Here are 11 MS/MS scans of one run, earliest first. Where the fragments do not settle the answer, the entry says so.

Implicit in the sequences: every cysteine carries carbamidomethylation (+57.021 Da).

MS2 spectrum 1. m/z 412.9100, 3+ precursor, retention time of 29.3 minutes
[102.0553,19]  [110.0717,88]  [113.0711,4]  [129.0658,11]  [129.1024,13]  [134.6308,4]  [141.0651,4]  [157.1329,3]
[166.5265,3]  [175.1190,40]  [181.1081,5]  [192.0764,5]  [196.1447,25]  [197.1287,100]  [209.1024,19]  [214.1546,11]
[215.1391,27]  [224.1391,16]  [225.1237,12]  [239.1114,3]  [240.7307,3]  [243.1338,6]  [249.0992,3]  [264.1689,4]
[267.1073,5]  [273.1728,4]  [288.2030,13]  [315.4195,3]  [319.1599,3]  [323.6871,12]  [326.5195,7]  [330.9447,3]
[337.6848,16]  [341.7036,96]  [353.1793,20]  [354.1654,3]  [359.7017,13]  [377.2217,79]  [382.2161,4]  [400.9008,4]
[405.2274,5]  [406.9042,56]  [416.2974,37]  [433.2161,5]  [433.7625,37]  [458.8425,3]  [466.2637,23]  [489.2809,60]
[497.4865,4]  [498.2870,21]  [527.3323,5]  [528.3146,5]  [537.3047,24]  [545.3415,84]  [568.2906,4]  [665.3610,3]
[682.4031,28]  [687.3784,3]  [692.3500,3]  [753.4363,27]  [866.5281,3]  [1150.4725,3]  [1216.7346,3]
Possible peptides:
1) QLEIAHEKLR (90%)
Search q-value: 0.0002 | Neutral mass: 1235.708 Da
Explained peaks:
102.06	E immonium
110.07	H immonium
175.12	y1
181.11	int. AH-CO
209.10	int. AH
214.15	a2
215.14	int. LE-CO
224.14	b2-H2O
225.12	b2-NH3
243.13	int. LE
249.10	int. HE-H2O
264.17	y4-H2O^2
267.11	int. HE
273.17	y4^2
288.20	y2
337.68	b6-H2O^2
341.70	y5^2
353.18	b3-H2O
354.17	b3-NH3
377.22	y6^2
406.90	parent-H2O^3
416.30	y3
433.76	y7^2
466.26	b4-H2O
489.28	y8-H2O^2
498.29	y8^2
527.33	y4-H2O
528.31	y4-NH3
537.30	b5-H2O
545.34	y4
682.40	y5
753.44	y6
866.53	y7

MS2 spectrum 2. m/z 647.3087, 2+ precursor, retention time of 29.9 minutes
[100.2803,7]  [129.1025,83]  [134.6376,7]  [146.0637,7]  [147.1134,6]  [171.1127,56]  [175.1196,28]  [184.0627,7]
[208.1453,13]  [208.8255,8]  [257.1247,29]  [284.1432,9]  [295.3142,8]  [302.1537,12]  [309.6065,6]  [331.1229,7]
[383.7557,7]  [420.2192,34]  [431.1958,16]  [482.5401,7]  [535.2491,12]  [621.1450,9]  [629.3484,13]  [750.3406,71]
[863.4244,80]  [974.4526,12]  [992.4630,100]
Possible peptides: unknown
Neutral mass: 1292.603 Da

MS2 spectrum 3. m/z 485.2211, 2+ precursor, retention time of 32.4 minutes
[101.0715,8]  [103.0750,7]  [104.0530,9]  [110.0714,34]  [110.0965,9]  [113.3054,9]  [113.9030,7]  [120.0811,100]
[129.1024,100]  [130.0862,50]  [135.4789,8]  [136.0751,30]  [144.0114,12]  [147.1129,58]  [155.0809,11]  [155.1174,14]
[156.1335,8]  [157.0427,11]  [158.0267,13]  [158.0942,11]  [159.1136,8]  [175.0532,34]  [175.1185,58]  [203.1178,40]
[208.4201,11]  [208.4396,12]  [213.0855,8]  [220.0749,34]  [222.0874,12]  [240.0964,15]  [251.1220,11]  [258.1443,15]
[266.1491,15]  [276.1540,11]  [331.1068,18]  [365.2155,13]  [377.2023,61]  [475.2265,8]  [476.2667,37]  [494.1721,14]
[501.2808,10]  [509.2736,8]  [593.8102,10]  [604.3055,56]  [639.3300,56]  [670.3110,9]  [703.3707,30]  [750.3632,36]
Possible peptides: unidentified
Neutral mass: 968.428 Da

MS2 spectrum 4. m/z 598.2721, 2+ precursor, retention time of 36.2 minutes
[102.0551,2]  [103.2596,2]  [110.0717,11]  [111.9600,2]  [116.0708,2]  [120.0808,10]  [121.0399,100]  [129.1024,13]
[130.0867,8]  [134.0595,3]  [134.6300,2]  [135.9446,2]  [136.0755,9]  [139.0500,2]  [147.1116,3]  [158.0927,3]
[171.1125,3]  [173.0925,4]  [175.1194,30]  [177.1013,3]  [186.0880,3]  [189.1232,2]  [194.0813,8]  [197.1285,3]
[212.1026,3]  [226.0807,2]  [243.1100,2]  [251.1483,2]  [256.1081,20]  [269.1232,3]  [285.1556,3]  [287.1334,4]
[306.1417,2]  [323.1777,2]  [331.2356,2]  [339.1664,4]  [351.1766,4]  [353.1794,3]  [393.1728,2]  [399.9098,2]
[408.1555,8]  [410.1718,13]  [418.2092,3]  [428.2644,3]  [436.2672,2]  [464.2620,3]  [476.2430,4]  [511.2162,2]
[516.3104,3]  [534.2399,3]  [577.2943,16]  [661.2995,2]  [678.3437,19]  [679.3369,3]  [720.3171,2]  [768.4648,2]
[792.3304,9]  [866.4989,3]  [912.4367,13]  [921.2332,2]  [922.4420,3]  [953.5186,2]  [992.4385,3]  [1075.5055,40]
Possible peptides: no peptide assigned
Neutral mass: 1194.530 Da

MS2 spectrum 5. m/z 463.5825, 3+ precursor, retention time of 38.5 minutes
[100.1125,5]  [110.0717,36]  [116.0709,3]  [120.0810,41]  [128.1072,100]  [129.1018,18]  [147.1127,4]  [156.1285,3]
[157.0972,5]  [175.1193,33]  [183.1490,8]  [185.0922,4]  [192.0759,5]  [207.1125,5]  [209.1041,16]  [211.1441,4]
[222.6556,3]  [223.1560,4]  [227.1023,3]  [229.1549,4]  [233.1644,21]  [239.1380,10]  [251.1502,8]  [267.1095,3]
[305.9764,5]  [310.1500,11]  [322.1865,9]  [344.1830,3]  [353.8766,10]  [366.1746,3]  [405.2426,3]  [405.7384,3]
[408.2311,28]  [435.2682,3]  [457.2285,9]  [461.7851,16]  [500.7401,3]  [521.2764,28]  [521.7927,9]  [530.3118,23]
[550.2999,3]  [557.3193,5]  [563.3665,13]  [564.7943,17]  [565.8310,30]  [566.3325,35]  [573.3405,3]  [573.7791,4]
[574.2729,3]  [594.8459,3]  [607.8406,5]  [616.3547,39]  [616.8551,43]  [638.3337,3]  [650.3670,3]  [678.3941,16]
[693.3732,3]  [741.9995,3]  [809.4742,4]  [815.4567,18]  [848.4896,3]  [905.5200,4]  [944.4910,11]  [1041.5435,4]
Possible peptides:
1) IFSPEHDIFRK (99%)
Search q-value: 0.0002 | Neutral mass: 1387.726 Da
Explained peaks:
110.07	H immonium
120.08	F immonium
129.10	y1-H2O
147.11	y1
233.16	a2
366.17	int. HDI
408.23	y6^2
521.28	y8^2
563.37	y4
564.79	y9^2
638.33	y10^2
678.39	y5
815.46	y6
944.49	y7
1041.54	y8

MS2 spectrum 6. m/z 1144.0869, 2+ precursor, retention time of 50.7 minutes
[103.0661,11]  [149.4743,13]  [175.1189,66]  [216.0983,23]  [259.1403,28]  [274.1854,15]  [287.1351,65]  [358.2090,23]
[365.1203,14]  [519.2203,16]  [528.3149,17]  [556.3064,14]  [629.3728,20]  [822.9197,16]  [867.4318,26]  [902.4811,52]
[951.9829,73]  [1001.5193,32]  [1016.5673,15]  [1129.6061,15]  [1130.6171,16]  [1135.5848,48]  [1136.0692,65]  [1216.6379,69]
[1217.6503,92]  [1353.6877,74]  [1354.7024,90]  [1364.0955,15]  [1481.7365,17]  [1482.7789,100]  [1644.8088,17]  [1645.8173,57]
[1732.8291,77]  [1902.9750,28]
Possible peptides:
1) ASGAVGLSYGAHSNLCINQLVR (99%)
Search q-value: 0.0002 | Neutral mass: 2286.159 Da
Explained peaks:
175.12	y1
216.10	b3
259.14	a4
274.19	y2
287.14	b4
556.31	b7
629.37	y5
822.92	y14^2
902.48	y7
1129.61	y9
1130.62	y9 isotope
1135.58	parent-NH3^2
1216.64	y10
1217.65	y10 isotope
1353.69	y11
1354.70	y11 isotope
1481.74	y13
1644.81	y14

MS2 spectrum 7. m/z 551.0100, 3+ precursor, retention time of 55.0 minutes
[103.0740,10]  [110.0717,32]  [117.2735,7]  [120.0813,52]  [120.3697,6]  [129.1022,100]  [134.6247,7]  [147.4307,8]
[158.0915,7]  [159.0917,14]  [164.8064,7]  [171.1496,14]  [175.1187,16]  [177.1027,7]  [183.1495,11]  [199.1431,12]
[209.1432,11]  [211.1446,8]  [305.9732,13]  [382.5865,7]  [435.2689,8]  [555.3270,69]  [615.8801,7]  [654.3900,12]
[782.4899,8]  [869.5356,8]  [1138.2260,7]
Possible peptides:
1) RGLIDVKPLGVIWGK (60%)
Neutral mass: 1650.008 Da
Explained peaks:
129.10	y1-H2O
159.09	W immonium
435.27	y8^2
555.33	b5
654.39	b6
782.49	b7
869.54	y8

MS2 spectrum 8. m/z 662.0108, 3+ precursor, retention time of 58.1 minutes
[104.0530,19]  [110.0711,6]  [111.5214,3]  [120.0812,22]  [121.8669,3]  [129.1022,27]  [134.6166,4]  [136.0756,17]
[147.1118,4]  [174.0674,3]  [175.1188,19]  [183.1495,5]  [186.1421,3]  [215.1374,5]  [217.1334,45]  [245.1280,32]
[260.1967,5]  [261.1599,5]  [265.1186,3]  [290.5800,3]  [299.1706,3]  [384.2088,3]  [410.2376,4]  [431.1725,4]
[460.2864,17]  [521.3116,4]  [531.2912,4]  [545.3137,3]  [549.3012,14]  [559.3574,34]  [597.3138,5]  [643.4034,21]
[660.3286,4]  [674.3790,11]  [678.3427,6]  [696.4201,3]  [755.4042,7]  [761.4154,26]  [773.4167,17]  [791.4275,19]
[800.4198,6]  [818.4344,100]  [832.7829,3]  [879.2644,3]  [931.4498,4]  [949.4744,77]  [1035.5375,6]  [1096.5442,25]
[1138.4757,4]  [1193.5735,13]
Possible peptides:
1) ELKGYSIPFMGSDVSVVR (99%)
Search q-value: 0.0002 | Neutral mass: 1983.011 Da
Explained peaks:
104.05	M immonium
120.08	F immonium
136.08	Y immonium
175.12	y1
215.14	a2
217.13	int. PF-CO
245.13	int. PF
410.24	b4-H2O
460.29	y4
559.36	y5
660.33	b6-H2O
674.38	y6
678.34	b6
761.42	y7
773.42	b7-H2O
791.43	b7
800.42	y8-H2O
818.43	y8
949.47	y9
1035.54	b9
1096.54	y10

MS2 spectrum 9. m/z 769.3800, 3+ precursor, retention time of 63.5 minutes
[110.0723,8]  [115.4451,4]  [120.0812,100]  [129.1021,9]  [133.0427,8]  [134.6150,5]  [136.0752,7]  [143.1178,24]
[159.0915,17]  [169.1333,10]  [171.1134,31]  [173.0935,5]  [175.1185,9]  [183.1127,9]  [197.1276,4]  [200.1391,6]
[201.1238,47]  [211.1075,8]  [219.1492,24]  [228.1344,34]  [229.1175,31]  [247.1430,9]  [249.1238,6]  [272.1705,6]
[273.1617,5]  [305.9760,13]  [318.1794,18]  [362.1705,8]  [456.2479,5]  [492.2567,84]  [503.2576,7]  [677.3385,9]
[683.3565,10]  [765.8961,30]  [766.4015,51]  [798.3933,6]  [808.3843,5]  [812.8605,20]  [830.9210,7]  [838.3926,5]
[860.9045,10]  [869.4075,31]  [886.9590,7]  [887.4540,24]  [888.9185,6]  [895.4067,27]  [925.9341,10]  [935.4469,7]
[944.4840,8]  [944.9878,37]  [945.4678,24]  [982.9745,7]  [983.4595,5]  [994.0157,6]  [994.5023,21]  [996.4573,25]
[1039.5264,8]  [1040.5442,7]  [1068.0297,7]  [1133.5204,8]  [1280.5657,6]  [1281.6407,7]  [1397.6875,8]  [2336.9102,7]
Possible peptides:
1) EVLNILTNEFHTSMALTGCR (99%)
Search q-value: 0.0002 | Neutral mass: 2305.118 Da
Explained peaks:
110.07	H immonium
120.08	F immonium
133.04	C(cam) immonium
175.12	y1
201.12	a2
211.11	b2-H2O
229.12	b2
456.25	b4
677.34	y6
808.38	y7
812.86	y14^2
860.90	y15-NH3^2
869.41	y15^2
895.41	y8
925.93	y16^2
982.97	y17^2
996.46	y9
1039.53	y18^2
1133.52	y10
1280.57	y11

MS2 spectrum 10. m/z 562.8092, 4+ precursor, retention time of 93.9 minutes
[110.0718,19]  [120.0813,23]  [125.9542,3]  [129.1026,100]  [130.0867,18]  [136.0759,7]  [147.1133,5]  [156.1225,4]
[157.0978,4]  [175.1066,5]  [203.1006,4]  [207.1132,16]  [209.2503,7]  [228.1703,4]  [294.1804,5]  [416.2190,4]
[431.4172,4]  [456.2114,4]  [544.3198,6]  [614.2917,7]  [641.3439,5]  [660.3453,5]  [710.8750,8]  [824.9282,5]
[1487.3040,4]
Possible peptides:
1) VKTTGIVETHFTFKDLHFK (90%)
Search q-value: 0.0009 | Neutral mass: 2247.208 Da
Explained peaks:
110.07	H immonium
120.08	F immonium
129.10	y1-H2O
130.09	y1-NH3
147.11	y1
228.17	b2
294.18	y2
544.32	y4
641.34	y5-H2O
660.35	y10^2
710.88	y11^2
824.93	y13^2

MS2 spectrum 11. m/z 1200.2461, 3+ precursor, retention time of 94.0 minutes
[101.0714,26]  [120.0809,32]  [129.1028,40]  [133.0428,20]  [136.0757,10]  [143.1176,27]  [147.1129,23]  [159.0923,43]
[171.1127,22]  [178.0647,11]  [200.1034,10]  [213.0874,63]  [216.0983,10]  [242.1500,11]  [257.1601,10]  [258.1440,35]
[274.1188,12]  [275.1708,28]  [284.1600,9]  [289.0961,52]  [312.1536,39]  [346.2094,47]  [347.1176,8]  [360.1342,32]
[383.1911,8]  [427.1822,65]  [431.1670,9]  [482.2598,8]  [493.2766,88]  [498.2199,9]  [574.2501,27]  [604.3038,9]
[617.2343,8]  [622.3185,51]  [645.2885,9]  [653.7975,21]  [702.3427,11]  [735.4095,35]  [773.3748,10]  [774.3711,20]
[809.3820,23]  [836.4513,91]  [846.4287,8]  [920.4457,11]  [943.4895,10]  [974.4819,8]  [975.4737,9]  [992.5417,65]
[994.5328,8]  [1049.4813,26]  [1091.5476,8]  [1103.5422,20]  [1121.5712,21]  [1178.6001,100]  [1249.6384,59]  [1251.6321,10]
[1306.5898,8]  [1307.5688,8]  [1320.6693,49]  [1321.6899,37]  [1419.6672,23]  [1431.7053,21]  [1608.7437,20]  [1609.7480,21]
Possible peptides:
1) VAPDVDFKAFEEQLQSWCQAAGEGVTLEFAQK (99%)
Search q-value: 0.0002 | Neutral mass: 3597.716 Da
Explained peaks:
101.07	Q immonium
120.08	F immonium
129.10	y1-H2O
133.04	C(cam) immonium
143.12	a2
147.11	y1
159.09	W immonium
171.11	b2
200.10	int. QA
213.09	int. PD
216.10	int. QS
242.15	int. QL
257.16	y2-H2O
258.14	y2-NH3
274.12	int. SW
275.17	y2
289.10	int. CQ
312.15	int. PDV
346.21	y3
347.12	int. WC
360.13	int. CQA
383.19	b4
427.18	int. PDVD
431.17	int. CQAA
482.26	b5
493.28	y4
574.25	int. PDVDF
604.30	y5-H2O
622.32	y5
702.34	int. PDVDFK
735.41	y6
836.45	y7
943.49	b9
992.54	y9
1121.57	y10
1178.60	y11
1249.64	y12
1320.67	y13
1419.67	y25-NH3^2
1431.71	y14-NH3

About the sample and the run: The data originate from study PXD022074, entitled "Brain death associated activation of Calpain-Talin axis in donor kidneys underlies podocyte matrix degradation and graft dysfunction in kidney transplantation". In terms of species, the sample is from Homo sapiens. Recorded for this sample: run type: fraction series; material: kidney cortex biopsy, pooled; fraction: gel slice 15. Protease: trypsin. Data were collected on Q Exactive HF.